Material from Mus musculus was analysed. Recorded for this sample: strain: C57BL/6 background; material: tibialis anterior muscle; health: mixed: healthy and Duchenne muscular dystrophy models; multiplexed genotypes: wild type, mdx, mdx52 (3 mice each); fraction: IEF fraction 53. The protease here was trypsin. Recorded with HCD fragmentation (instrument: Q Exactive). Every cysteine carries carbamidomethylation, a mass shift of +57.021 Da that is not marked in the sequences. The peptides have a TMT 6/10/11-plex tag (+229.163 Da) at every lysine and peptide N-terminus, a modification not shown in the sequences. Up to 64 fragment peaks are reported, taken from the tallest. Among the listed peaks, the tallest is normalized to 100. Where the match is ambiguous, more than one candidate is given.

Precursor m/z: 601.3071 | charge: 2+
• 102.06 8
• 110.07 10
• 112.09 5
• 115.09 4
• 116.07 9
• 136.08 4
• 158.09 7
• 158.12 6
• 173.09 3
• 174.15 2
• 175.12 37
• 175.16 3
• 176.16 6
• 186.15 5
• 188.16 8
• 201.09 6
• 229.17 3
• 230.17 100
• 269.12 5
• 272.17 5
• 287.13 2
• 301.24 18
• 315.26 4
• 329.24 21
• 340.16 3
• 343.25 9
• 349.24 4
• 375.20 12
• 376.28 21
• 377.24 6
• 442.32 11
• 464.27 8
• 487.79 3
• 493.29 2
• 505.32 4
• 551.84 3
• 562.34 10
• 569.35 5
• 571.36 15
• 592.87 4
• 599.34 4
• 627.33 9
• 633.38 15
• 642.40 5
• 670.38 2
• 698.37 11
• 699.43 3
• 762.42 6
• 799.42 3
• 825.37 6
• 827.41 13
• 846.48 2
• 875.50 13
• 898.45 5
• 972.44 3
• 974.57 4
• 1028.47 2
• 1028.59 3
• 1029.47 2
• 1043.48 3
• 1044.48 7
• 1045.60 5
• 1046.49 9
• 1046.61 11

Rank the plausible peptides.
* FSYAEAER	firm, 99%

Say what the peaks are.
102.06 is E immonium, 112.09 is R-NH3 immonium, 136.08 is Y immonium, 158.09 is y1-NH3, 175.12 is y1, 230.17 is tag ion, 287.13 is y2-NH3, 349.24 is a1, 375.20 is y3, 377.24 is b1, 464.27 is b2, 599.34 is a3, 627.33 is b3, 670.38 is a4, 698.37 is b4, 799.42 is a5, 825.37 is y7, 827.41 is b5, 898.45 is b6

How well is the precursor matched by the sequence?
Calculated m/z 601.3062 implies an error of +1.5 ppm.